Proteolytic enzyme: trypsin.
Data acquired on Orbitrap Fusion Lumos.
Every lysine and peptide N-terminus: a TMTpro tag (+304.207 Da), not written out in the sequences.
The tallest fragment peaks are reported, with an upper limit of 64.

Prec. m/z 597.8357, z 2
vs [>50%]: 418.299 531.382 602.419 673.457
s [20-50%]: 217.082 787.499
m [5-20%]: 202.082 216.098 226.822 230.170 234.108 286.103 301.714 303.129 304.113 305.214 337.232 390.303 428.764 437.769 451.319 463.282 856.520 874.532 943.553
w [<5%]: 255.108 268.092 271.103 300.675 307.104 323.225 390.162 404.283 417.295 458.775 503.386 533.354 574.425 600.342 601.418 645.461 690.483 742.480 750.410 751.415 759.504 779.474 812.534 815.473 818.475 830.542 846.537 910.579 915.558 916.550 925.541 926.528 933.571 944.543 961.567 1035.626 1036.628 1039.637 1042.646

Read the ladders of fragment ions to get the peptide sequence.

The precursor at m/z 597.8357, charge 2+, has a neutral mass of 1193.657 Da.

The b series is read from the N-terminus and starts from a proton (1.007):
b1 418.299: +417.292 = L/I with the terminal +304.21
b2 531.382: +113.083 = L/I
b3 602.419: +71.037 = A
b4 673.457: +71.038 = A
b5 787.499: +114.042 = N
b6 874.532: +87.033 = S
b7 961.567: +87.035 = S
MH+ - H2O - last b ion: 215.09 = a mass that would fit N + T, or Q + S

Reading, N- to C-terminus: LLAANSS{215.09} (unresolved stretches are given as masses). Leu and Ile weigh the same, so both are written L.

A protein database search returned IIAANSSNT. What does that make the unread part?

- NT: calculated 215.091, observed 215.09
Total: 1193.658 Da calculated, 1193.657 Da from the precursor.

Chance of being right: 99%
Identified fragments:
ion	m/z
b3	602.419
b4	673.457
b2	531.382
b1	418.299
b5	787.499
y2-NH3	217.082
y2-H2O	216.098
a1	390.303
b6	874.532
y3-NH3	304.113
cleaved tag	305.214
b6-H2O	856.520
int(NS)	202.082
y3-H2O	303.129
y2	234.108
b7-H2O	943.553
a6	846.537
a3	574.425
a5	759.504
b7	961.567
a4	645.461
a2	503.386
a7	933.571
y4-H2O	390.162
b7-NH3	944.543